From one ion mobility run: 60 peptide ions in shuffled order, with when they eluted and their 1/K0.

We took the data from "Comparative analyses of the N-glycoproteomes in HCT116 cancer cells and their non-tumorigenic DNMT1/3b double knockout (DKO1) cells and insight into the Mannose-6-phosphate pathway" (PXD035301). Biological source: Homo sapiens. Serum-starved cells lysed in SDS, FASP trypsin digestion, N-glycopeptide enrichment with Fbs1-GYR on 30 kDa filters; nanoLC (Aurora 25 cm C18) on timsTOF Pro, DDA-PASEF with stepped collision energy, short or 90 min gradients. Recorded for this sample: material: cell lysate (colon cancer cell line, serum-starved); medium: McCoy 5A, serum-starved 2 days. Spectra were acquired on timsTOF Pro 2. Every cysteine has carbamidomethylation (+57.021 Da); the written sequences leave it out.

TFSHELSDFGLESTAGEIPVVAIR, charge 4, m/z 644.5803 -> 1/K0 0.889, RT 45.4 min
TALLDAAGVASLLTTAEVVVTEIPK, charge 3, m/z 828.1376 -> 1/K0 1.063, RT 53.5 min
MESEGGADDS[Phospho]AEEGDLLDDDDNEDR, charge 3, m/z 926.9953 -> 1/K0 0.933, RT 29.6 min
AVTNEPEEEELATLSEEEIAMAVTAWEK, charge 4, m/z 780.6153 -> 1/K0 0.988, RT 52.2 min
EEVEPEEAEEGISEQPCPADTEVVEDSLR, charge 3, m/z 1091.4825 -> 1/K0 1.083, RT 37.3 min
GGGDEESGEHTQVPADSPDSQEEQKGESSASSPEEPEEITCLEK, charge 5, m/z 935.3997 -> 1/K0 1.107, RT 24.9 min
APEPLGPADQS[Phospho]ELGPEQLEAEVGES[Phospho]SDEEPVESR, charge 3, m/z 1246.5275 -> 1/K0 1.106, RT 45.3 min
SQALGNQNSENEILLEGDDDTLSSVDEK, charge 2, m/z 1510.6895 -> 1/K0 1.367, RT 36.1 min
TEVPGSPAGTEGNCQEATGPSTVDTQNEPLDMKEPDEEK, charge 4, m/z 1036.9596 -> 1/K0 1.115, RT 27.7 min
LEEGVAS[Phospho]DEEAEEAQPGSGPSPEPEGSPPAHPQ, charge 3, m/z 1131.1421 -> 1/K0 1.038, RT 26.7 min
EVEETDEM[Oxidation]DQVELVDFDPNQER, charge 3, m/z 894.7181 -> 1/K0 1.067, RT 36.4 min
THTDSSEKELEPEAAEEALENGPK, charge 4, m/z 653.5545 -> 1/K0 0.925, RT 26.0 min
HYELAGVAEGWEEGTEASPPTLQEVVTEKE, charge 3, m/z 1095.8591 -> 1/K0 1.134, RT 41.8 min
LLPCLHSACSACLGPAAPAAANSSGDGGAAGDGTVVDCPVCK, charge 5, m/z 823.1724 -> 1/K0 1.089, RT 33.5 min
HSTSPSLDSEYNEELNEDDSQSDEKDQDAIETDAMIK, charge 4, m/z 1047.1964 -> 1/K0 1.136, RT 31.0 min
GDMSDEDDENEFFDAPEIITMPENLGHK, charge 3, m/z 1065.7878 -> 1/K0 1.026, RT 47.6 min
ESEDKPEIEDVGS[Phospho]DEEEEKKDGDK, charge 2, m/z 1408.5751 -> 1/K0 1.304, RT 14.7 min
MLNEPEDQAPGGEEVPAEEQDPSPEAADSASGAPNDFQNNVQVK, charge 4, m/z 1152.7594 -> 1/K0 1.100, RT 33.1 min
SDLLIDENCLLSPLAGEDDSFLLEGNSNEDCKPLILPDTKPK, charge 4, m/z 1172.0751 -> 1/K0 1.275, RT 49.4 min
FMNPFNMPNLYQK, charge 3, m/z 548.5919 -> 1/K0 0.756, RT 43.1 min
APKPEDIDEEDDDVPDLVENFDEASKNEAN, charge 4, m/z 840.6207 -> 1/K0 0.900, RT 39.5 min
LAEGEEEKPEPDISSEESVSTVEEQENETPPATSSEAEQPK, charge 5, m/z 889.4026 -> 1/K0 1.089, RT 27.8 min
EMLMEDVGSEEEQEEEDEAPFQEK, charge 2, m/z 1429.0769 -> 1/K0 1.333, RT 36.8 min
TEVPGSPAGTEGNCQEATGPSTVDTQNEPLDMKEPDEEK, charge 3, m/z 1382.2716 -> 1/K0 1.137, RT 27.7 min
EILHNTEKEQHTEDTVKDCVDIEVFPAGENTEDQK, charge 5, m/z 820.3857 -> 1/K0 0.958, RT 27.9 min
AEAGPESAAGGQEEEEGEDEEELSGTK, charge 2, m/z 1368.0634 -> 1/K0 1.289, RT 20.8 min
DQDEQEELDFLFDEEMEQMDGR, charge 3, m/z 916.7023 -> 1/K0 0.925, RT 50.3 min
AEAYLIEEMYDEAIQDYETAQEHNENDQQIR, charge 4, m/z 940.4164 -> 1/K0 1.042, RT 49.9 min
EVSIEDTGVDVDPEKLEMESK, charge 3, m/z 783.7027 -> 1/K0 0.918, RT 35.1 min
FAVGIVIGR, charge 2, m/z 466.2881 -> 1/K0 0.801, RT 33.3 min
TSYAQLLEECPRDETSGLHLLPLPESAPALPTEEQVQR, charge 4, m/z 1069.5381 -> 1/K0 0.998, RT 45.9 min
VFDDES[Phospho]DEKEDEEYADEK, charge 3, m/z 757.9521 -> 1/K0 0.871, RT 20.7 min
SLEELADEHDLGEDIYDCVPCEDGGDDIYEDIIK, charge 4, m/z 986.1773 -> 1/K0 0.973, RT 48.1 min
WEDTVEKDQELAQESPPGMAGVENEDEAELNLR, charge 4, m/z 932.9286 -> 1/K0 1.049, RT 37.5 min
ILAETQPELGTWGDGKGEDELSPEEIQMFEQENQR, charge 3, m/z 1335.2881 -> 1/K0 1.159, RT 43.1 min
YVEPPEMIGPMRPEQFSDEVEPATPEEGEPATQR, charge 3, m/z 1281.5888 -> 1/K0 1.134, RT 38.6 min
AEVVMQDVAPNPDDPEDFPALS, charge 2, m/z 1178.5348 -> 1/K0 1.239, RT 45.7 min
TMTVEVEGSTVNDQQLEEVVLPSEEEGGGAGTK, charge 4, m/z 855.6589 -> 1/K0 1.077, RT 40.6 min
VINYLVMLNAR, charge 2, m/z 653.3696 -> 1/K0 0.984, RT 40.3 min
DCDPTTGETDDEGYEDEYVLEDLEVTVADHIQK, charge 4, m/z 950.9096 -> 1/K0 1.088, RT 50.1 min
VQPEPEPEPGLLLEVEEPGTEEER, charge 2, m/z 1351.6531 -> 1/K0 1.336, RT 41.5 min
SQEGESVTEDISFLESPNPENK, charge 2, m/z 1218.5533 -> 1/K0 1.253, RT 37.9 min
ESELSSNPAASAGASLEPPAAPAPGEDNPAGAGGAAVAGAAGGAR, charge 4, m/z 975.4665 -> 1/K0 1.132, RT 35.0 min
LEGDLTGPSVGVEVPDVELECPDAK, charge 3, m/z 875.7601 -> 1/K0 1.063, RT 42.0 min
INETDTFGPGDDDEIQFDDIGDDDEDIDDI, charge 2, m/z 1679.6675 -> 1/K0 1.433, RT 49.7 min
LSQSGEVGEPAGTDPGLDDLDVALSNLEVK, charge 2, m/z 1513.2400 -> 1/K0 1.395, RT 49.4 min
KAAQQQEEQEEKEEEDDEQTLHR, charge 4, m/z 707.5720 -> 1/K0 0.924, RT 10.9 min
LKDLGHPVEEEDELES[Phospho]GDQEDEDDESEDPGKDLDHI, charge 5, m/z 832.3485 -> 1/K0 0.962, RT 31.6 min
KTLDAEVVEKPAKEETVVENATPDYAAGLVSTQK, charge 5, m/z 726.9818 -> 1/K0 1.001, RT 31.4 min
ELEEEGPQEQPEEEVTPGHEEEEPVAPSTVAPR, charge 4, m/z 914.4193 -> 1/K0 1.049, RT 27.9 min
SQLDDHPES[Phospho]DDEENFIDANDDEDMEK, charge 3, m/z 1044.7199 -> 1/K0 0.988, RT 31.1 min
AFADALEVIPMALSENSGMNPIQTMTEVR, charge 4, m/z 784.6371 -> 1/K0 0.999, RT 51.9 min
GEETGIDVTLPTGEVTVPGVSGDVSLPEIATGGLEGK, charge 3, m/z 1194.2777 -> 1/K0 1.159, RT 50.1 min
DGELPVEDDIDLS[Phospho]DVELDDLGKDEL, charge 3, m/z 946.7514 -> 1/K0 0.998, RT 51.3 min
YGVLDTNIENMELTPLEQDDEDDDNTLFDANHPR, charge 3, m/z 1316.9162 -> 1/K0 1.170, RT 47.4 min
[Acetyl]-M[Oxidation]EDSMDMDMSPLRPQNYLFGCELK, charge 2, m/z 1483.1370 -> 1/K0 1.385, RT 48.7 min
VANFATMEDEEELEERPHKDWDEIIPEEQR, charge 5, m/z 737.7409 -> 1/K0 0.915, RT 35.6 min
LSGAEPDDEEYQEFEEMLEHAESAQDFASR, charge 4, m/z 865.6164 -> 1/K0 1.015, RT 48.6 min
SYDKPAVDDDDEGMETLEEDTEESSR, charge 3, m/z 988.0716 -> 1/K0 0.997, RT 29.2 min
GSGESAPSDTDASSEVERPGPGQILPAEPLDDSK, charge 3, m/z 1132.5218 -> 1/K0 1.081, RT 31.9 min